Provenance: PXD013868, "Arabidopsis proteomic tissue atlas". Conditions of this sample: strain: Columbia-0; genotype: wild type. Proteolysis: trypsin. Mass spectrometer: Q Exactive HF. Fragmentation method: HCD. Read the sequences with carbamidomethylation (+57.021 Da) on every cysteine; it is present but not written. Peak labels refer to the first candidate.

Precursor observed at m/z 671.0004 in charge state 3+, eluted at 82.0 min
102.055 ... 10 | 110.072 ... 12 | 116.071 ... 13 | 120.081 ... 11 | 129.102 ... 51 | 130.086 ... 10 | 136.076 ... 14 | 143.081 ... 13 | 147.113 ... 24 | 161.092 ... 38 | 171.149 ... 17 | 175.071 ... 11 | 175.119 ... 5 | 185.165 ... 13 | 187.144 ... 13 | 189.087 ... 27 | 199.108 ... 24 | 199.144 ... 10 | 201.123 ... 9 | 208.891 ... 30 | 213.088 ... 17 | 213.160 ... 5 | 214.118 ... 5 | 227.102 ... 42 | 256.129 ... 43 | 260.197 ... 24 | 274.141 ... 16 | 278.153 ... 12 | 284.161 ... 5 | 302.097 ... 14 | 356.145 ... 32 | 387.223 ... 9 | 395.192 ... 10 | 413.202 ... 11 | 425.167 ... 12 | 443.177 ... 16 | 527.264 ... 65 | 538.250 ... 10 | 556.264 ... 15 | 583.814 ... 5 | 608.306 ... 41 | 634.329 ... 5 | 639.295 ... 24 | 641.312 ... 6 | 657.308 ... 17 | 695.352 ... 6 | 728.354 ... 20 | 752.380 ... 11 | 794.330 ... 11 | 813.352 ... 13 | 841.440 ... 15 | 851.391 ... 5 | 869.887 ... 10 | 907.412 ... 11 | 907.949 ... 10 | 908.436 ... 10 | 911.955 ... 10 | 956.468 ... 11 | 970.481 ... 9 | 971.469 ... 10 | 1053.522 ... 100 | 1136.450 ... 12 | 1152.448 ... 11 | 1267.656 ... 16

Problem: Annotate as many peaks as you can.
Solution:
* 147.11 = y1
* 260.20 = y2
* 728.35 = y6
* 841.44 = y7
* 956.47 = y8
* 1053.52 = y9
* 527.26 = y9^2
* 1267.66 = y11
* 634.33 = y11^2
* 911.96 = y16^2
* 608.31 = y16^3
* 189.09 = b2
* 129.10 = y1-18
* 130.09 = y1-17
* 161.09 = a2
* 356.15 = internal PEE
* 413.20 = internal PDLS
* 443.18 = internal SPEE
* 556.26 = internal PEESI
* 657.31 = internal PEESIT
* 102.06 = imm E
* 110.07 = imm H

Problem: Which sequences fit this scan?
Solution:
1. TSPEESITLPDLSHDELK 99%